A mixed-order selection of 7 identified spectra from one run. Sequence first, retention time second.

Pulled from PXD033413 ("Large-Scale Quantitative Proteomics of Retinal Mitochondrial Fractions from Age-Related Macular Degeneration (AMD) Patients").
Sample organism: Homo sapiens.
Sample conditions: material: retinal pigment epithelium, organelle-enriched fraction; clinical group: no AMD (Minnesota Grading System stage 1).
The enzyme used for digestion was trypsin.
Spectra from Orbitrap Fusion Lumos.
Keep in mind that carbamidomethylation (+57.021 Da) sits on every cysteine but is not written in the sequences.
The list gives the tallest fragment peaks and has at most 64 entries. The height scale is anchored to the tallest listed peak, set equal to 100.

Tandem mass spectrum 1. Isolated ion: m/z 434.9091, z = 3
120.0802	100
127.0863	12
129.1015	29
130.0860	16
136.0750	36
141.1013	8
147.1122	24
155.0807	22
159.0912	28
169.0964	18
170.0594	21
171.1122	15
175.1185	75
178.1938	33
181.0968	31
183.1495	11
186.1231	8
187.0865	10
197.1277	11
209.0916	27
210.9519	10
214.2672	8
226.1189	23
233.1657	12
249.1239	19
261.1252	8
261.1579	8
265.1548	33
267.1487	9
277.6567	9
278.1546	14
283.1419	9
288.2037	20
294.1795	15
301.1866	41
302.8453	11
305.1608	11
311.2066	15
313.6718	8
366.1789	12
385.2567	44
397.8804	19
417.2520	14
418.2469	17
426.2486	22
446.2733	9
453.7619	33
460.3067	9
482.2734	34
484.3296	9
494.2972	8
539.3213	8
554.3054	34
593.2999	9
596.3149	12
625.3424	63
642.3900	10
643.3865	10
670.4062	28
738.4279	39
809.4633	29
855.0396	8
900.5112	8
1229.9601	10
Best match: EPLGPALAHELR
P(correct): 0.99
Explained peaks:
175.1185	y1
625.3424	y5
738.4279	y6
554.3054	y4
482.2734	y9 2+
453.7619	y8 2+
809.4633	y7
209.0916	b2-H2O
226.1189	int GPA
288.2037	y2
277.6567	y4 2+
Elution time: 57.7 minutes

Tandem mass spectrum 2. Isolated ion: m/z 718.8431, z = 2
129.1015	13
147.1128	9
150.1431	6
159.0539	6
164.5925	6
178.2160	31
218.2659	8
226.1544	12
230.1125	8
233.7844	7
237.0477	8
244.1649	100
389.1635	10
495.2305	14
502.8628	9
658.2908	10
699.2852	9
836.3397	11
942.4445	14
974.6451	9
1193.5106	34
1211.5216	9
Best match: TQQHYYEKDPK
P(correct): 0.99
Explained peaks:
244.1649	y2
1193.5106	b9
942.4445	y7
495.2305	b4
129.1015	y1-H2O
226.1544	y2-H2O
658.2908	b5
147.1128	y1
230.1125	b2
Elution time: 20.3 minutes

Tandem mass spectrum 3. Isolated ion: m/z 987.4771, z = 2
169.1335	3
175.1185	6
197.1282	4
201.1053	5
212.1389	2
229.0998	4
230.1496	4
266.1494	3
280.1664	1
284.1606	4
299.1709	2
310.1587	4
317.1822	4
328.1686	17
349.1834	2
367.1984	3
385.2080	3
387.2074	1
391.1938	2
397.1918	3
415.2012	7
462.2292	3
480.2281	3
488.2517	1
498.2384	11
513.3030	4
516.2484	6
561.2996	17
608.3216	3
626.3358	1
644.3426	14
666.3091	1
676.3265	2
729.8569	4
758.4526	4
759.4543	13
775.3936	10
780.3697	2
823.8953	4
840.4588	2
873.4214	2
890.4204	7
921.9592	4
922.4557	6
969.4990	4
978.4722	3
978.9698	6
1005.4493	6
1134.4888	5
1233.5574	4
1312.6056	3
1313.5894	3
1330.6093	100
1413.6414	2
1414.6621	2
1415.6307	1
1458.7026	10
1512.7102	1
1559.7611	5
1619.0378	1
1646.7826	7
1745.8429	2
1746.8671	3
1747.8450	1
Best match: MPVSTKPVEDDVDVASER
P(correct): 0.99
Explained peaks:
1330.6093	y12
328.1686	b3
561.2996	y5
644.3426	b6
498.2384	b5-H2O
1458.7026	y13
775.3936	y7
415.2012	b4
890.4204	y8
1646.7826	y15
516.2484	b5
922.4557	y17 2+ M+1
978.9698	p-NH3 2+
1005.4493	y9
175.1185	y1
1559.7611	y14
1134.4888	y10
201.1053	a2
969.4990	b9
729.8569	y13 2+
229.0998	b2
284.1606	int PVS
310.1587	b3-H2O
921.9592	y17 2+
513.3030	int PVSTK
317.1822	int STK
230.1496	int TK
1233.5574	y11
823.8953	y15 2+
197.1282	int PV
266.1494	int PVS-H2O
978.4722	p-H2O 2+
169.1335	int PV-CO
1312.6056	y12-H2O
1313.5894	y12-NH3
462.2292	y4
385.2080	int PVST
397.1918	b4-H2O
1745.8429	y16
676.3265	y6
873.4214	y16 2+
299.1709	int STK-H2O
212.1389	int TK-H2O
1413.6414	b13
840.4588	b8
391.1938	y3
626.3358	b6-H2O
488.2517	a5
1512.7102	b14
387.2074	a4
Elution time: 48.3 minutes

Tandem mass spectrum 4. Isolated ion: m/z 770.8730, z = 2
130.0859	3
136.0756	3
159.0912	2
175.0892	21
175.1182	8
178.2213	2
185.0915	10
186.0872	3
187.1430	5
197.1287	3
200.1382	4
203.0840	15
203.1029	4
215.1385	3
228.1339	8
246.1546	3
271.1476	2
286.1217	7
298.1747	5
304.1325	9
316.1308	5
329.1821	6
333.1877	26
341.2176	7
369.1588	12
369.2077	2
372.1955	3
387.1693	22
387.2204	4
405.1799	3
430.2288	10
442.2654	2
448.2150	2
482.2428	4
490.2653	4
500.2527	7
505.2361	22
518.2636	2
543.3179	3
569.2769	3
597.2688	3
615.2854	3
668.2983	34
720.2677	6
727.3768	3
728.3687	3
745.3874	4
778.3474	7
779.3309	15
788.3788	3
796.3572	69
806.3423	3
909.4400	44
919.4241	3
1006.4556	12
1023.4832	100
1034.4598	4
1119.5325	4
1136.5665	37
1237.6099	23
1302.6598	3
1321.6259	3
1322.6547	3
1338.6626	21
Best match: AMTTLNIQYGDSAR
P(correct): 0.99
Explained peaks:
1023.4832	y9
796.3572	y7
909.4400	y8
1136.5665	y10
668.2983	y6
333.1877	y3
1237.6099	y11
387.1693	b4-H2O
505.2361	y5
175.0892	a2
1338.6626	y12
779.3309	y7-NH3
203.0840	b2
1006.4556	y9-NH3
430.2288	int TTLN
185.0915	int TT-H2O
304.1325	b3
175.1182	y1
228.1339	int LN
341.2176	int LNI
778.3474	y7-H2O
500.2527	b5-H2O
286.1217	b3-H2O
329.1821	int TLN
187.1430	int TL-CO
203.1029	int TT
200.1382	int LN-CO
1119.5325	y10-NH3
745.3874	b7
490.2653	a5
1321.6259	y12-NH3
728.3687	b7-NH3
615.2854	b6-NH3
136.0756	immonium Y
727.3768	b7-H2O
405.1799	b4
246.1546	y2
215.1385	int TL
197.1287	int TL-H2O
448.2150	y4
442.2654	int TLNI
518.2636	b5
Elution time: 61.0 minutes

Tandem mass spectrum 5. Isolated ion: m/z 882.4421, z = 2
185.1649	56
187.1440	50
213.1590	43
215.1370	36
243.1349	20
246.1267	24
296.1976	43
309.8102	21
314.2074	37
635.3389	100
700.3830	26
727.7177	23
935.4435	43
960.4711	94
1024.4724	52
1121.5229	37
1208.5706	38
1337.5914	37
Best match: LVTLESWANDPDYLK
P(correct): 0.99
Explained peaks:
635.3389	y5
185.1649	a2
187.1440	int TL-CO
296.1976	b3-H2O
935.4435	y8
213.1590	b2
1337.5914	y11
314.2074	b3
1121.5229	y9
215.1370	int TL
243.1349	int LE
Elution time: 110.2 minutes

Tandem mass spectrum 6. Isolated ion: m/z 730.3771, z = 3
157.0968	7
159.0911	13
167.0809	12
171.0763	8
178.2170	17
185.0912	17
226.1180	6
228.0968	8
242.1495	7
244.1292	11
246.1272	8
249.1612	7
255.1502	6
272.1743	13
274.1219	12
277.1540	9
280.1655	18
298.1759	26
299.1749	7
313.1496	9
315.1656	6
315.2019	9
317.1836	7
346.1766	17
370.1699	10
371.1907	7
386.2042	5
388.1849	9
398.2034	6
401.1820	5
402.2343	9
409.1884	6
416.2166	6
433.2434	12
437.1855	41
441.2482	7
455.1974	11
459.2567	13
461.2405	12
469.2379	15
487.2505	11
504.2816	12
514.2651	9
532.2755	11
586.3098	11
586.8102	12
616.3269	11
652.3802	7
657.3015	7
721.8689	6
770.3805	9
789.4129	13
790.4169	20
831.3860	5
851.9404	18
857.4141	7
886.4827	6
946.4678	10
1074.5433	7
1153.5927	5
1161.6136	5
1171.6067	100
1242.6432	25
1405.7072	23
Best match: AATSGVPSIYAPSTYAHLSPAK
P(correct): 0.99
Explained peaks:
1171.6067	y11
298.1759	y3-NH3
1242.6432	y12
1405.7072	y13
851.9404	y16 2+
185.0912	int PS
469.2379	b6-H2O
459.2567	a6
461.2405	int PSIY
167.0809	int PS-H2O
586.8102	y11 2+ M+1
532.2755	int PSIYA
487.2505	b6
244.1292	b3
586.3098	y11 2+
370.1699	b5-H2O
402.2343	y4
315.2019	y3
277.1540	int IY
388.1849	b5
313.1496	b4-H2O
157.0968	int GV
1074.5433	y10
249.1612	y5-H2O 2+
652.3802	y6
657.3015	int PSTYAH
226.1180	b3-H2O
886.4827	y8
1153.5927	y11-H2O
Elution time: 75.6 minutes

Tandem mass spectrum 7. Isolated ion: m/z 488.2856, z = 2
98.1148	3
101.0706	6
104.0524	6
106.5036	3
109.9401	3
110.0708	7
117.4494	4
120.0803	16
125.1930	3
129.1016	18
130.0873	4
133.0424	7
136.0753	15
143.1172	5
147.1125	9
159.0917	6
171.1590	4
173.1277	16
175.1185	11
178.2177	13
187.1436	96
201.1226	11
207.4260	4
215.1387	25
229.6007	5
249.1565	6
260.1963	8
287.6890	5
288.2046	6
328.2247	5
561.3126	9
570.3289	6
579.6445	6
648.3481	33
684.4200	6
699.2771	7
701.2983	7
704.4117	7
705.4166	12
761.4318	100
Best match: TILSCILR
P(correct): 0.99
Explained peaks:
761.4318	y6
187.1436	a2
648.3481	y5
215.1387	b2
173.1277	int LS-CO
175.1185	y1
201.1226	int LS
561.3126	y4
133.0424	immonium C(cam)
288.2046	y2
328.2247	b3
Elution time: 90.4 minutes